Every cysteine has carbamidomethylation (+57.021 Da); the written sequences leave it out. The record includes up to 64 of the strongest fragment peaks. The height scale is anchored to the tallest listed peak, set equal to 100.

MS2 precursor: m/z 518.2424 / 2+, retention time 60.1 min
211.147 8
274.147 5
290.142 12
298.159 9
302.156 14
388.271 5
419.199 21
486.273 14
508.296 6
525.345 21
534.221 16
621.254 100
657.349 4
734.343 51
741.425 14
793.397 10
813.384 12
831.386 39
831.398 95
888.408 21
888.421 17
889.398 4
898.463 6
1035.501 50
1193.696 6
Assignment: FGPLSDEDR - 99%
Chemical formula: C44H66N12O17
Mass error: +3.2 ppm
Intensity explained: 53%
Source protein: NADH dehydrogenase [ubiquinone] flavoprotein 1, mitochondrial (ndufv1.L, Q8AVD7)
Position in protein: 38-46
Protein's organism: Xenopus laevis
Order not shown by the fragments: D8-R9
Peak identities: y2 (290.14), y3 (419.20), y4 (534.22), y5 (621.25), y6 (734.34), y7 (831.39), y8 (888.41), b3 (302.16), y7-18 (813.38), int PL (211.15)

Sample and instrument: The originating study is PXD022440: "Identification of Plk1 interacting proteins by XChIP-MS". The analysed material came from Xenopus laevis. Digestion enzyme: trypsin. Analysis was carried out on TripleTOF 4600.